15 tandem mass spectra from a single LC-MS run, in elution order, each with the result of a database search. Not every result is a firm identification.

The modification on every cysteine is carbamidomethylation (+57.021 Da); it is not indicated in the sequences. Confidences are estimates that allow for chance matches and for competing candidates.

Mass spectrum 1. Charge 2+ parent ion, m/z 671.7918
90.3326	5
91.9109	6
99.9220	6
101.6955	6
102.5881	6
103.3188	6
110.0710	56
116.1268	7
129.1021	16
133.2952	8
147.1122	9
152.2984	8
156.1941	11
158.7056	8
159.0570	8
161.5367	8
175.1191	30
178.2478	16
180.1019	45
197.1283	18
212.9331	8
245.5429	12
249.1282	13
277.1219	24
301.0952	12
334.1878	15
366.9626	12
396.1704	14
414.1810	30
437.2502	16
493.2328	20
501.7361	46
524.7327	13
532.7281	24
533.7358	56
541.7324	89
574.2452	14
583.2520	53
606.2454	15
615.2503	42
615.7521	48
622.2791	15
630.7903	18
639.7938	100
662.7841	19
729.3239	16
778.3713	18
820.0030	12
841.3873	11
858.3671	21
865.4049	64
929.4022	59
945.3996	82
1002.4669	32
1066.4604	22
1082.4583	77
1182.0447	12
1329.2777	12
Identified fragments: 175.1191 [y1], 437.2502 [y3], 929.4022 [y7], 1066.4604 [y8], 533.7358 [y8^2+], 615.2503 [y9^2+], 277.1219 [b2], 414.1810 [b3], 778.3713 [y6-CH4SO], 865.4049 [y7-CH4SO], 1002.4669 [y8-CH4SO], 501.7361 [y8-CH4SO^2+], 524.7327 [y8-H2O^2+], 583.2520 [y9-CH4SO^2+], 606.2454 [y9-H2O^2+], 396.1704 [b3-H2O], 249.1282 [a2], 639.7938 [precursor-CH4SO^2+], 662.7841 [precursor-H2O^2+], 110.0710 [imm. H], 615.7521 [y9^2+ isotope]
Proposed peptide: IM[+31.9898]HSEM[+15.9949]EYVR
How sure: good
Modifications: dioxidation on M2 and oxidation on M6 | Calculated mass: 1341.5693 Da | Bonds covered: 5 of 9 | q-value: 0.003

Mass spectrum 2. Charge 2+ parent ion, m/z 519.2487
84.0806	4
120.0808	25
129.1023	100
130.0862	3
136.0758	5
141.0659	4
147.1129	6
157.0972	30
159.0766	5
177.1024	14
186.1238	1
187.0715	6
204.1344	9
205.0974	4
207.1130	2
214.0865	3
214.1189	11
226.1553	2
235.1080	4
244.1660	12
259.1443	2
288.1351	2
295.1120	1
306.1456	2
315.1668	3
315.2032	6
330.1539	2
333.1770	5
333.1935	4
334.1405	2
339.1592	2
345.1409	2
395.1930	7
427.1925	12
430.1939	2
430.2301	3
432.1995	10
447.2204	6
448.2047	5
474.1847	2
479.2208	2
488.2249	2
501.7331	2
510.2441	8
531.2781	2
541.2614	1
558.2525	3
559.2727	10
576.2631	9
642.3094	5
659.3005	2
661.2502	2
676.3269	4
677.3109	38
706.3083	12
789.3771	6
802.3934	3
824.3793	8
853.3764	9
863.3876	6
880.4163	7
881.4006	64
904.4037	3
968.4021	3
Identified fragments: 147.1129 [y1], 204.1344 [y2], 333.1770 [y3], 448.2047 [y4], 576.2631 [y5], 677.3109 [y6], 339.1592 [y6^2+], 824.3793 [y7], 881.4006 [y8], 157.0972 [b2], 214.1189 [b3], 130.0862 [y1-NH3], 315.1668 [y3-H2O], 430.1939 [y4-H2O], 558.2525 [y5-H2O], 659.3005 [y6-H2O], 330.1539 [y6-H2O^2+], 863.3876 [y8-H2O], 432.1995 [y8-H2O^2+], 129.1023 [a2], 186.1238 [a3], 510.2441 [precursor-H2O^2+], 159.0766 [int. EG-CO], 177.1024 [int. GF-CO], 187.0715 [int. EG], 205.0974 [int. GF], 288.1351 [int. GFT-H2O], 306.1456 [int. GFT], 345.1409 [int. TQN[+0.9840]], 474.1847 [int. TQN[+0.9840]E], 84.0806 [imm. K-NH3], 120.0808 [imm. F]
Proposed peptide: GVGFTQN[+0.9840]EGK
How sure: tentative
Other contenders: GVGFTQ[+0.9840]NEGK [tentative]

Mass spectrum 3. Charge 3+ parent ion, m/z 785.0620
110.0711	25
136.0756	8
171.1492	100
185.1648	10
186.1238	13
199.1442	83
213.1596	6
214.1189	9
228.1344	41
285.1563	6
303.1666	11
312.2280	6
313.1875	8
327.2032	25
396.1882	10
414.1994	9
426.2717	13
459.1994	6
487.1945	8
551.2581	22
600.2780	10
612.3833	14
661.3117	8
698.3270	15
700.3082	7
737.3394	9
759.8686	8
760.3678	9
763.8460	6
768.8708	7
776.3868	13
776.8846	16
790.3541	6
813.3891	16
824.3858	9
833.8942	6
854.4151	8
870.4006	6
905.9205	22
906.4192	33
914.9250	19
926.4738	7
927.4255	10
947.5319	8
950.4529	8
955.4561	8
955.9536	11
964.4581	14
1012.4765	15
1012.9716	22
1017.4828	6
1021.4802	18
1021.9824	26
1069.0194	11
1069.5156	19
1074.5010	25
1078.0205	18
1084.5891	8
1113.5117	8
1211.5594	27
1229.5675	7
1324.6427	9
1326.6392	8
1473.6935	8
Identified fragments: 1021.4802 [y10], 700.3082 [y13^2+], 1078.0205 [y21^2+], 199.1442 [b2], 312.2280 [b3], 1012.4765 [y20-H2O^2+], 1012.9716 [y20-NH3^2+], 1069.0194 [y21-H2O^2+], 1069.5156 [y21-NH3^2+], 171.1492 [a2]
Proposed peptide: VVLLTGAGDKAFCAGGDM[+15.9949]N[+0.9840]VKGR
How sure: tentative

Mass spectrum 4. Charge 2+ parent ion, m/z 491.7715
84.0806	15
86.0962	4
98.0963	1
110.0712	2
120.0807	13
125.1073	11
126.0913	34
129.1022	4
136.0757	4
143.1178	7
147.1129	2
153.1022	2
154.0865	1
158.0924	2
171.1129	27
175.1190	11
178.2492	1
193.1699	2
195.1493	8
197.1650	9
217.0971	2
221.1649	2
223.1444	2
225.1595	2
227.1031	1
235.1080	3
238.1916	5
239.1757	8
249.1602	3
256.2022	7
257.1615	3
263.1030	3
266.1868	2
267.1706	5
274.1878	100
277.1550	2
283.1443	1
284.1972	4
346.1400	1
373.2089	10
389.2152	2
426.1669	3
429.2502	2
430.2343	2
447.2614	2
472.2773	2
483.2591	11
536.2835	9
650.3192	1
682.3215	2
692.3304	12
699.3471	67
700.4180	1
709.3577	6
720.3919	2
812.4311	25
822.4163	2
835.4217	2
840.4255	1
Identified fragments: 175.1190 [y1], 274.1878 [y2], 389.2152 [y3], 536.2835 [y4], 699.3471 [y5], 812.4311 [y6], 171.1129 [b1], 284.1972 [b2], 447.2614 [b3], 709.3577 [b5], 158.0924 [y1-NH3], 257.1615 [y2-NH3], 682.3215 [y5-NH3], 266.1868 [b2-H2O], 267.1706 [b2-NH3], 429.2502 [b3-H2O], 430.2343 [b3-NH3], 692.3304 [b5-NH3], 143.1178 [a1], 256.2022 [a2], 483.2591 [precursor-NH3^2+], 235.1080 [int. FD-CO], 249.1602 [int. IY-CO], 263.1030 [int. FD], 277.1550 [int. IY], 426.1669 [int. YFD], 84.0806 [imm. K-NH3], 86.0962 [imm. L/I], 120.0807 [imm. F], 136.0757 [imm. Y]
Proposed peptide: [+42.0106]-KIYFDVR
How sure: good
Modifications: acetylation on the N-terminus | Calculated mass: 981.5284 Da | Bonds covered: 6 of 6 | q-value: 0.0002

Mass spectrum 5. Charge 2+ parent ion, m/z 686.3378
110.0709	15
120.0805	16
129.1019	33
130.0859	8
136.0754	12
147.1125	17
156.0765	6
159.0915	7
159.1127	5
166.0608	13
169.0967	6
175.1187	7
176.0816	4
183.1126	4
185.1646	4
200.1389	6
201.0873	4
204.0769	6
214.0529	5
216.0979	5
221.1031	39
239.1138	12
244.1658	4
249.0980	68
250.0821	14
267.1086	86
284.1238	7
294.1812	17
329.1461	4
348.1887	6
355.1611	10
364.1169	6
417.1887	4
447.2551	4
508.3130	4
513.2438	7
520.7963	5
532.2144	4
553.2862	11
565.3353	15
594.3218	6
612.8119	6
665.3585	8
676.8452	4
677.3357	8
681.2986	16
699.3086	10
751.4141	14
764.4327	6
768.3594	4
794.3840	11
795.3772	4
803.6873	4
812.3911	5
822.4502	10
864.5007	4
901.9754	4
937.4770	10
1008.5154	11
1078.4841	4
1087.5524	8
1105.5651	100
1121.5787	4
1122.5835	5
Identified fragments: 147.1125 [y1], 294.1812 [y2], 508.3130 [y4], 565.3353 [y5], 751.4141 [y6], 822.4502 [y7], 937.4770 [y8], 1008.5154 [y9], 1105.5651 [y10], 553.2862 [y10^2+], 267.1086 [b2], 129.1019 [y1-H2O], 130.0859 [y1-NH3], 1087.5524 [y10-H2O], 612.8119 [y11-H2O^2+], 249.0980 [b2-H2O], 417.1887 [b4-H2O], 532.2144 [b5-H2O], 239.1138 [a2], 677.3357 [precursor-H2O^2+], 169.0967 [int. PA], 284.1238 [int. PAD], 355.1611 [int. PADA], 110.0709 [imm. H], 120.0805 [imm. F], 159.0915 [imm. W]
Proposed peptide: EHPADAWGTIFK
How sure: fair

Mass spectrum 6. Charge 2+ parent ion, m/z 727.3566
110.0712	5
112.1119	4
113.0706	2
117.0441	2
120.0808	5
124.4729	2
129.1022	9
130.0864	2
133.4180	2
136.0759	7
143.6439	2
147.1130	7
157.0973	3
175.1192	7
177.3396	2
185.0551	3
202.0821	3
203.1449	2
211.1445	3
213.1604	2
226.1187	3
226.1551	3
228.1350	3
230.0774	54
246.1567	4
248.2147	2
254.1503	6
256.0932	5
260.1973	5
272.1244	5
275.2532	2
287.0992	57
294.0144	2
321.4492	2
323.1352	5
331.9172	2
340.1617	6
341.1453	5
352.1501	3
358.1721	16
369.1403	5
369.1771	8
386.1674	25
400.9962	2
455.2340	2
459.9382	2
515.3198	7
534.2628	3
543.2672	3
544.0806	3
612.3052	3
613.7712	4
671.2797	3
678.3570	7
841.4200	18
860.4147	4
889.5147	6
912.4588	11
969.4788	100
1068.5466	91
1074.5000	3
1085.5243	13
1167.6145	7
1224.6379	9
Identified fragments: 175.1192 [y1], 246.1567 [y2], 678.3570 [y5], 841.4200 [y6], 912.4588 [y7], 969.4788 [y8], 1068.5466 [y9], 1167.6145 [y10], 1224.6379 [y11], 230.0774 [b2], 287.0992 [b3], 386.1674 [b4], 369.1403 [b4-NH3], 202.0821 [a2], 358.1721 [a4], 129.1022 [int. GV-CO], 157.0973 [int. GV], 228.1350 [int. VGA], 272.1244 [int. DGV], 136.0759 [imm. Y]
Proposed peptide: NDGVVGAYW[+3.9949]EIAR
How sure: good
Modifications: oxidation to kynurenine on W9 | Calculated mass: 1452.6997 Da | Bonds covered: 9 of 12 | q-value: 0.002

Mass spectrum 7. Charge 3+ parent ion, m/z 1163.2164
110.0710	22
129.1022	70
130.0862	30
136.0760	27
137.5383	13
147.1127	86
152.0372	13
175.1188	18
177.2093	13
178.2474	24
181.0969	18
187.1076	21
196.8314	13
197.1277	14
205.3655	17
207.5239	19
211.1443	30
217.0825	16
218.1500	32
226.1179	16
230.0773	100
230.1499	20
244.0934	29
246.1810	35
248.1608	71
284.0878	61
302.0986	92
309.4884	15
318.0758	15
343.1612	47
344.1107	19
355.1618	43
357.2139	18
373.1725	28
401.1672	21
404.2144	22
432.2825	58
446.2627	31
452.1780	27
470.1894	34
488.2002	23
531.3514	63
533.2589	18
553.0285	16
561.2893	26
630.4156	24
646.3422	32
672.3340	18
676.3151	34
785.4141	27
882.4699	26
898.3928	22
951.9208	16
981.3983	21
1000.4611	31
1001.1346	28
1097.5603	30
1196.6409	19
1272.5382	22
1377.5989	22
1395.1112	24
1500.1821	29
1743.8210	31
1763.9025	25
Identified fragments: 147.1127 [y1], 218.1500 [y2], 404.2144 [y4], 533.2589 [y5], 646.3422 [y6], 882.4699 [y8], 1097.5603 [y10], 672.3340 [y12^2+], 230.0773 [b2], 343.1612 [b3], 129.1022 [y1-H2O], 130.0862 [y1-NH3], 110.0710 [imm. H]
Proposed peptide: DNLSESELN[+0.9840]QVKDQVWQQM[+15.9949]VTNHVLEADAK selected as M+2
How sure: tentative
Other contenders: DNLSESELNQVKDQ[+0.9840]VWQQM[+15.9949]VTNHVLEADAK selected as M+2 [speculative]; DNLSESELNQVKDQVWQQ[+0.9840]M[+15.9949]VTNHVLEADAK selected as M+2 [speculative]; DNLSESELNQ[+0.9840]VKDQVWQQM[+15.9949]VTNHVLEADAK selected as M+2 [speculative]

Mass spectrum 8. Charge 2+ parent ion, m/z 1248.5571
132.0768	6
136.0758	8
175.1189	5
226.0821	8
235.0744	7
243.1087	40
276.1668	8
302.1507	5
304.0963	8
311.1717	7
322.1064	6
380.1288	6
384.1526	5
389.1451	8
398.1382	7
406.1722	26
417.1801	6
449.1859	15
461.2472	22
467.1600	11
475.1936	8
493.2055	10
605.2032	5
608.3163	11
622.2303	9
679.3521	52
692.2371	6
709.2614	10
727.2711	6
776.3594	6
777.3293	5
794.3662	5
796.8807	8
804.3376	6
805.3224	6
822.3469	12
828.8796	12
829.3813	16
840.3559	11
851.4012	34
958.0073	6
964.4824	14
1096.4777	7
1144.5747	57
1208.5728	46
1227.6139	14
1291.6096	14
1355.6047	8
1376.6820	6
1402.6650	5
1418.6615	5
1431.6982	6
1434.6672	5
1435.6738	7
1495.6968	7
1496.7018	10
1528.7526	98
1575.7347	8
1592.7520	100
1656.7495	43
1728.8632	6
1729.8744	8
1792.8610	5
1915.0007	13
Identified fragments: 175.1189 [y1], 276.1668 [y2], 461.2472 [y4], 608.3163 [y5], 679.3521 [y6], 851.4012 [y8], 964.4824 [y9], 1355.6047 [y12], 1656.7495 [y15], 828.8796 [y15^2+], 243.1087 [b2], 406.1722 [b3], 493.2055 [b4], 727.2711 [b6], 840.3559 [b7], 226.0821 [b2-NH3], 389.1451 [b3-NH3], 475.1936 [b4-H2O], 622.2303 [b5-H2O], 709.2614 [b6-H2O], 776.3594 [b7-CH4SO], 822.3469 [b7-H2O], 302.1507 [int. PGF], 304.0963 [int. SM[+15.9949]S-H2O], 322.1064 [int. SM[+15.9949]S], 380.1288 [int. YSM[+15.9949]-H2O], 398.1382 [int. YSM[+15.9949]], 417.1801 [int. MIGD], 136.0758 [imm. Y], 829.3813 [y15^2+ isotope]
Proposed peptide: NQYSM[+15.9949]SLPGFM[+31.9898]PMIGDAFGQTR
How sure: tentative
Other contenders: NQYSM[+15.9949]SLPGFMPM[+31.9898]IGDAFGQTR [speculative]

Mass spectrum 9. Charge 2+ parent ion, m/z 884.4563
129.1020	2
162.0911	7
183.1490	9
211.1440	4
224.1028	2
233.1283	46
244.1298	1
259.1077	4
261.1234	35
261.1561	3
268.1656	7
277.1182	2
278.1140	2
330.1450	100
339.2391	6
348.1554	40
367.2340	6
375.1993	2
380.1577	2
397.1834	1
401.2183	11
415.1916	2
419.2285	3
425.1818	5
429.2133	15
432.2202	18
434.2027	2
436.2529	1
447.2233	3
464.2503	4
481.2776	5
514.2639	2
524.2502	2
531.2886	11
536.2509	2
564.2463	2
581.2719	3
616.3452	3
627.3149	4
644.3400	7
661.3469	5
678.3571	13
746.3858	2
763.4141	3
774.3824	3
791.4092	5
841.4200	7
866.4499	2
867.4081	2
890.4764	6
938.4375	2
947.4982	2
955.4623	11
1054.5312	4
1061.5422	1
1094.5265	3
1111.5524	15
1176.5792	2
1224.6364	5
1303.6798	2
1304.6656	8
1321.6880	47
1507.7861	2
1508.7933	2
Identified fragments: 261.1561 [y2], 375.1993 [y3], 432.2202 [y4], 531.2886 [y5], 678.3571 [y6], 841.4200 [y7], 955.4623 [y8], 1054.5312 [y9], 1111.5524 [y10], 1224.6364 [y11], 1321.6880 [y12], 661.3469 [y12^2+], 261.1234 [b2], 348.1554 [b3], 447.2233 [b4], 129.1020 [y1-H2O], 244.1298 [y2-NH3], 415.1916 [y4-NH3], 514.2639 [y5-NH3], 938.4375 [y8-NH3], 1094.5265 [y10-NH3], 1304.6656 [y12-NH3], 330.1450 [b3-H2O], 429.2133 [b4-H2O], 233.1283 [a2], 419.2285 [a4], 183.1490 [int. PL-CO], 211.1440 [int. PL], 268.1656 [int. PLG], 278.1140 [int. NY], 367.2340 [int. VPLG], 425.1818 [int. NYF], 434.2027 [int. GVNY], 481.2776 [int. PLGVN], 524.2502 [int. VNYF], 644.3400 [int. PLGVNY]
Proposed peptide: [+26.0157]-AYSVPLGVNYFVGNNK
How sure: good
Modifications: an acetaldehyde adduct on the N-terminus | Calculated mass: 1766.8992 Da | Bonds covered: 13 of 15 | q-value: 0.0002

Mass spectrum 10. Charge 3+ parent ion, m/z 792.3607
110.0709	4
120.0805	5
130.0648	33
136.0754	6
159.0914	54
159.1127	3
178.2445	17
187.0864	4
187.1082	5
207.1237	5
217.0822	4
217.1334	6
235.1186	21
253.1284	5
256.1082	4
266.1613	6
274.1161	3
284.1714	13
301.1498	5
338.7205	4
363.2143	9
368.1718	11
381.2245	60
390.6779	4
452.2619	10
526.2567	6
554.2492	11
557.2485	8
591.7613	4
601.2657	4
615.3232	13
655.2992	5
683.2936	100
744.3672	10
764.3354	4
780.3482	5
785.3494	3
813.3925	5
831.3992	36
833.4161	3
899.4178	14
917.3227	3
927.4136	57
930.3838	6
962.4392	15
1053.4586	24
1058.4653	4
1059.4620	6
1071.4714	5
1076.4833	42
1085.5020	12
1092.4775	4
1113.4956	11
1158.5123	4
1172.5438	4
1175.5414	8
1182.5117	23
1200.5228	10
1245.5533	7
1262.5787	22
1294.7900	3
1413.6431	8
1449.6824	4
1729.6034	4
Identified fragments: 284.1714 [y2], 381.2245 [y3], 452.2619 [y4], 615.3232 [y5], 744.3672 [y6], 831.3992 [y7], 962.4392 [y8], 1076.4833 [y9], 1175.5414 [y10], 1262.5787 [y11], 368.1718 [b3], 554.2492 [b4], 683.2936 [b5], 780.3482 [b6], 390.6779 [b6^2+], 927.4136 [b7], 1113.4956 [b8], 557.2485 [b8^2+], 1200.5228 [b9], 1413.6431 [b11], 266.1613 [y2-H2O], 363.2143 [y3-H2O], 813.3925 [y7-H2O], 1058.4653 [y9-H2O], 1059.4620 [y9-NH3], 1245.5533 [y11-NH3], 1182.5117 [b9-H2O], 591.7613 [b9-H2O^2+], 764.3354 [b12-NH3^2+], 526.2567 [a4], 655.2992 [a5], 899.4178 [a7], 1085.5020 [a8], 159.1127 [int. SV-CO], 187.1082 [int. SV], 207.1237 [int. PH-CO], 217.0822 [int. SE], 235.1186 [int. PH], 256.1082 [int. WS-H2O], 274.1161 [int. WS], 301.1498 [int. SVN], 110.0709 [imm. H], 120.0805 [imm. F], 136.0754 [imm. Y], 159.0914 [imm. W]
Proposed peptide: [+26.0157]-HGFWEPFWSVNMSEYAPHK
How sure: fair

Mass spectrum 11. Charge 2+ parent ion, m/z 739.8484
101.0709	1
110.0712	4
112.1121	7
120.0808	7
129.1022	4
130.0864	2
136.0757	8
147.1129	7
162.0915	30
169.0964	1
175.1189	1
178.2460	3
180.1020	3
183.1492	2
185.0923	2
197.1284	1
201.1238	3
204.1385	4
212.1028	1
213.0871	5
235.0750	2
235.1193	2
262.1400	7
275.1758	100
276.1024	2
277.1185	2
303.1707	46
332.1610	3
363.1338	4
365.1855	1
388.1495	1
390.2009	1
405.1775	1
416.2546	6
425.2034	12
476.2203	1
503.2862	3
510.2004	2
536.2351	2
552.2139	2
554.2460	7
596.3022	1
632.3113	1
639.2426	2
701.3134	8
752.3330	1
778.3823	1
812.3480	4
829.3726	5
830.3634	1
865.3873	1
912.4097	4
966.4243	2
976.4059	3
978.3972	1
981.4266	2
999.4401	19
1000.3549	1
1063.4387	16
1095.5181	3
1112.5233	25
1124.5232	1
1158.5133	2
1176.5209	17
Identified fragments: 147.1129 [y1], 262.1400 [y2], 425.2034 [y3], 554.2460 [y4], 701.3134 [y5], 829.3726 [y6], 976.4059 [y7], 1063.4387 [y8], 1176.5209 [y9], 303.1707 [b2], 416.2546 [b3], 503.2862 [b4], 778.3823 [b6], 129.1022 [y1-H2O], 130.0864 [y1-NH3], 536.2351 [y4-H2O], 812.3480 [y6-NH3], 912.4097 [y7-CH4SO], 999.4401 [y8-CH4SO], 1112.5233 [y9-CH4SO], 1158.5133 [y9-H2O], 632.3113 [b5-H2O], 112.1121 [a1], 275.1758 [a2], 201.1238 [int. LS], 235.0750 [int. SM[+15.9949]], 276.1024 [int. M[+15.9949]Q], 277.1185 [int. FE], 363.1338 [int. SM[+15.9949]Q], 405.1775 [int. QFE], 476.2203 [int. LSM[+15.9949]Q], 510.2004 [int. SM[+15.9949]QF], 552.2139 [int. M[+15.9949]QFE], 101.0709 [imm. Q], 120.0808 [imm. F], 136.0757 [imm. Y]
Proposed peptide: [+26.0157]-LYLSM[+15.9949]QFEYDK
How sure: fair

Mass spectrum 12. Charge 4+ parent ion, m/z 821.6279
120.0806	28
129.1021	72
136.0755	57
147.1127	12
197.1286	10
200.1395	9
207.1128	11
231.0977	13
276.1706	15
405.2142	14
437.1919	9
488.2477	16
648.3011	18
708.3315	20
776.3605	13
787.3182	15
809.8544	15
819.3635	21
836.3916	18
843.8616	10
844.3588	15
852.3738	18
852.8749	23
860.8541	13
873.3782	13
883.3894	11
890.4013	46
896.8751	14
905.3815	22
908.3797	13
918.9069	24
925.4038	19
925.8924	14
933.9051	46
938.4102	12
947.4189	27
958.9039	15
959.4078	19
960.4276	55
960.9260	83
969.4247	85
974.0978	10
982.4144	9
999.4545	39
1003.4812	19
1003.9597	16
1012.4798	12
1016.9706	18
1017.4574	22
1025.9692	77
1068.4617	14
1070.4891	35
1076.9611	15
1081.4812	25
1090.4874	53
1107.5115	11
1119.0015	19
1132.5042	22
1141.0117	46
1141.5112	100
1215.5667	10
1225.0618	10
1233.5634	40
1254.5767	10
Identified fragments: 147.1127 [y1], 708.3315 [y6], 836.3916 [y7], 999.4545 [y8], 1070.4891 [y9], 1233.5634 [y10], 1090.4874 [y18^2+], 1141.0117 [y19^2+], 1254.5767 [y21^2+], 276.1706 [b2], 405.2142 [b3], 648.3011 [b5], 776.3605 [b6], 890.4013 [b7], 1003.4812 [b8], 809.8544 [b13^2+], 883.3894 [b14^2+], 918.9069 [b15^2+], 969.4247 [b16^2+], 1025.9692 [b17^2+], 1107.5115 [b18^2+], 129.1021 [y1-H2O], 200.1395 [y2-H2O], 819.3635 [y7-NH3], 982.4144 [y8-NH3], 1081.4812 [y18-H2O^2+], 1132.5042 [y19-NH3^2+], 873.3782 [b7-NH3], 437.1919 [b7-NH3^2+], 960.4276 [b16-H2O^2+], 960.9260 [b16-NH3^2+], 1016.9706 [b17-H2O^2+], 1017.4574 [b17-NH3^2+], 120.0806 [imm. F], 136.0755 [imm. Y], 1141.5112 [y19^2+ isotope]
Proposed peptide: FKEQDQNLTEIAYFATIYAYQNNDFAK + a calcium ion in place of two protons (+37.947 Da) (site open)
How sure: good

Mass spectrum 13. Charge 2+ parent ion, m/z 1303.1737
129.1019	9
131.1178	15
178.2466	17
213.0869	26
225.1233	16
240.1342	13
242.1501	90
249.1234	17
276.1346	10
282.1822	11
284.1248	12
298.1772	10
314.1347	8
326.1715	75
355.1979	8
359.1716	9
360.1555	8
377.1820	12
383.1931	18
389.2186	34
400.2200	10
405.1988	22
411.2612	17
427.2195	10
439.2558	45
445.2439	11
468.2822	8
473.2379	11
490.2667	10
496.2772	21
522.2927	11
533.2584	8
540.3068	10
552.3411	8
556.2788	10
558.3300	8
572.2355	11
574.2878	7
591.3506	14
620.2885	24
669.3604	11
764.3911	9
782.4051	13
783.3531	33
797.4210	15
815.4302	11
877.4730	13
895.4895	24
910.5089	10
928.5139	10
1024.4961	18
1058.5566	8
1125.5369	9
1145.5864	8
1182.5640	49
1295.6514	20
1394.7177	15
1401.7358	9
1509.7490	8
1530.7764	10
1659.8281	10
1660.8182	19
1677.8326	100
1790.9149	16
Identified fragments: 405.1988 [y3], 533.2584 [y4], 620.2885 [y5], 783.3531 [y6], 1024.4961 [y8], 1125.5369 [y9], 1182.5640 [y10], 1295.6514 [y11], 1394.7177 [y12], 1509.7490 [y13], 1677.8326 [y15], 1790.9149 [y16], 242.1501 [b2], 389.2186 [b3], 490.2667 [b4], 815.4302 [b7], 928.5139 [b8], 1659.8281 [y15-H2O], 1660.8182 [y15-NH3], 225.1233 [b2-NH3], 473.2379 [b4-NH3], 797.4210 [b7-H2O], 910.5089 [b8-H2O], 213.0869 [int. PD], 249.1234 [int. FT], 276.1346 [int. QF], 282.1822 [int. LPA], 284.1248 [int. PAD], 314.1347 [int. TPD], 326.1715 [int. PDL], 359.1716 [int. QFT-H2O], 377.1820 [int. QFT], 383.1931 [int. PADV], 400.2200 [int. IGTQ], 427.2195 [int. TPDL], 439.2558 [int. PDLL], 496.2772 [int. PADVI]
Proposed peptide: IQFTPDLLPADVIGTQIYSQKEE
How sure: firm
Modifications: none | Calculated mass: 2604.3323 Da | Bonds covered: 15 of 22 | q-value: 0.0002

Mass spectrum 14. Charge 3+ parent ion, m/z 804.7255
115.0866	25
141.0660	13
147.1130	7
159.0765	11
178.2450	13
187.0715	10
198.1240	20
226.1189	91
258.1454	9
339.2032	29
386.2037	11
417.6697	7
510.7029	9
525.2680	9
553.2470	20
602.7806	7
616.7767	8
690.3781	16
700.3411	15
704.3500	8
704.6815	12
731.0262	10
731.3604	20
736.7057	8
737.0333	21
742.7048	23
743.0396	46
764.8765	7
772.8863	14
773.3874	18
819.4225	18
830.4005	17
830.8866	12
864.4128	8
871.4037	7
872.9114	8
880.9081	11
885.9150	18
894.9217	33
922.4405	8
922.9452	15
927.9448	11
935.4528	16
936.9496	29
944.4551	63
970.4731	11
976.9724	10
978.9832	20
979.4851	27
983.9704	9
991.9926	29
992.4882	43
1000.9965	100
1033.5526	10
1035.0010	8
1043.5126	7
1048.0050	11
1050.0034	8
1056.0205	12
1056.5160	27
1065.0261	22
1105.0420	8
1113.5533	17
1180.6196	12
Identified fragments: 147.1130 [y1], 690.3781 [y6], 819.4225 [y7], 1033.5526 [y9], 1180.6196 [y10], 830.4005 [y14^2+], 894.9217 [y15^2+], 944.4551 [y16^2+], 1000.9965 [y17^2+], 1065.0261 [y18^2+], 1113.5533 [y19^2+], 742.7048 [y19^3+], 187.0715 [b2], 525.2680 [b5], 258.1454 [y2-NH3], 386.2037 [y3-NH3], 885.9150 [y15-H2O^2+], 935.4528 [y16-H2O^2+], 991.9926 [y17-H2O^2+], 992.4882 [y17-NH3^2+], 1056.0205 [y18-H2O^2+], 1056.5160 [y18-NH3^2+], 1105.0420 [y19-NH3^2+], 159.0765 [a2], 198.1240 [int. PQ-CO], 226.1189 [int. PQ], 339.2032 [int. PQL], 743.0396 [y19^3+ isotope]
Proposed peptide: ADPQLVEDNLVFTLESTVQQK with a calcium ion in place of two protons (+37.947 Da) (unlocalised)
How sure: good

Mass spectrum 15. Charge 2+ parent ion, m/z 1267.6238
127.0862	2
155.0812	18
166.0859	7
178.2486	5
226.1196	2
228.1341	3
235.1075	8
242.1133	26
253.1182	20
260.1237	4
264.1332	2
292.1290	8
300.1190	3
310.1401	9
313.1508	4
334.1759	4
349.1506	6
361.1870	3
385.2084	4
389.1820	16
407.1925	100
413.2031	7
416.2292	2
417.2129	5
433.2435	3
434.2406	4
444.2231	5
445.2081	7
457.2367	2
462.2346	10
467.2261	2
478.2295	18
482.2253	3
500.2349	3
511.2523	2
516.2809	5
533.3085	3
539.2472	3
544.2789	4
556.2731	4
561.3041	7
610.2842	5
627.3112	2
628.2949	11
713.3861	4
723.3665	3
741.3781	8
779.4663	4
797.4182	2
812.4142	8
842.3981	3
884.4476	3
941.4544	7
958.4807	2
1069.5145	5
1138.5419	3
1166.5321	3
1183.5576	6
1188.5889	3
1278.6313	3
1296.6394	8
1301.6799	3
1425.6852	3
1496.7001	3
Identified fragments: 166.0859 [y1], 253.1182 [y2], 310.1401 [y3], 407.1925 [y4], 478.2295 [y5], 292.1290 [b2], 349.1506 [b3], 462.2346 [b4], 561.3041 [b5], 1188.5889 [b12], 1301.6799 [b13], 235.1075 [y2-H2O], 389.1820 [y4-H2O], 444.2231 [b4-H2O], 445.2081 [b4-NH3], 544.2789 [b5-NH3], 842.3981 [b8-H2O], 264.1332 [a2], 434.2406 [a4], 533.3085 [a5], 127.0862 [int. PG-CO], 155.0812 [int. PG], 226.1196 [int. APG], 228.1341 [int. NI], 242.1133 [int. PGS], 300.1190 [int. PSD], 313.1508 [int. APGS], 334.1759 [int. YGL], 385.2084 [int. ALAE], 413.2031 [int. PSDI], 433.2435 [int. YGLV], 500.2349 [int. PSDIS]
Proposed peptide: QYGLVPSDISGALAEQNIEAAPGSF
How sure: good
Modifications: none | Calculated mass: 2533.2336 Da | Bonds covered: 11 of 24 | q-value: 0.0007

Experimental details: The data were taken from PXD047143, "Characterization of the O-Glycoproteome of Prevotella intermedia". Sampled organism(s): Prevotella intermedia ATCC 25611 = DSM 20706. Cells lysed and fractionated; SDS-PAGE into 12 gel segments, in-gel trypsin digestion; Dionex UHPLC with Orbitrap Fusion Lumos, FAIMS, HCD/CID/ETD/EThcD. Experimental condition: strain: ATCC 25611. enzyme=trypsin. The mass spectrometer used for acquisition was Orbitrap Fusion Lumos.